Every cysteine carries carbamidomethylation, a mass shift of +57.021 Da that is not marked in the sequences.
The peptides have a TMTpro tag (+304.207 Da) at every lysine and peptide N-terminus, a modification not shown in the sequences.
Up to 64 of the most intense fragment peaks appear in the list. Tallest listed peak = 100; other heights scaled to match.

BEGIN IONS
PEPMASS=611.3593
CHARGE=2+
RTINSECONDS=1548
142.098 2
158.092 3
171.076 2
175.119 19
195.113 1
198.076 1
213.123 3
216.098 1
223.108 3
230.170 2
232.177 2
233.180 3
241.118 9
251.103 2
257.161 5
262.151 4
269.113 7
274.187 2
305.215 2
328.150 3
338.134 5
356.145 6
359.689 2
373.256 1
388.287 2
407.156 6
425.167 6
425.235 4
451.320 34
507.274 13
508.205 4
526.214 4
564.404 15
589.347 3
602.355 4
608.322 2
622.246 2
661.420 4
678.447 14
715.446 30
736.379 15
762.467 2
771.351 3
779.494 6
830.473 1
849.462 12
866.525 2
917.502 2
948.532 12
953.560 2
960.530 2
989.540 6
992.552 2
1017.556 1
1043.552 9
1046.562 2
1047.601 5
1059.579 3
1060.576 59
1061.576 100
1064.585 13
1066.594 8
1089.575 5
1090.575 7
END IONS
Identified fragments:
- 158.092: y1-NH3
- 175.119: y1
- 257.161: y2-NH3
- 274.187: y2
- 305.215: tag ion
- 373.256: y3
- 507.274: b2
- 602.355: parent-H2O 2+
- 608.322: b3
- 715.446: y6
- 736.379: b4
- 830.473: y7
- 849.462: b5
- 948.532: b6
- 1047.601: b7
ID: SDTQLVVR
Reliability: 99%
Modifications: only the fixed ones; Formula: C46[13C]7H93N13[15N]2O17; Precursor mass error: -0.7 ppm; Explained intensity: 25%; Backbone bonds with an ion: 7 of 7; From protein: Stalled ribosome sensor GCN1 (Gcn1, E9PVA8); Protein's organism: Mus musculus

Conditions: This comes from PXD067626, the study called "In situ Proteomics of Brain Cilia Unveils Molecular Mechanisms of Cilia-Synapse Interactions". Taxonomy: Mus musculus. Experimental condition: extract: streptavidin-enriched biotinylated proteins; fraction: fraction 4. Proteolysis: trypsin. The fragments were produced by HCD.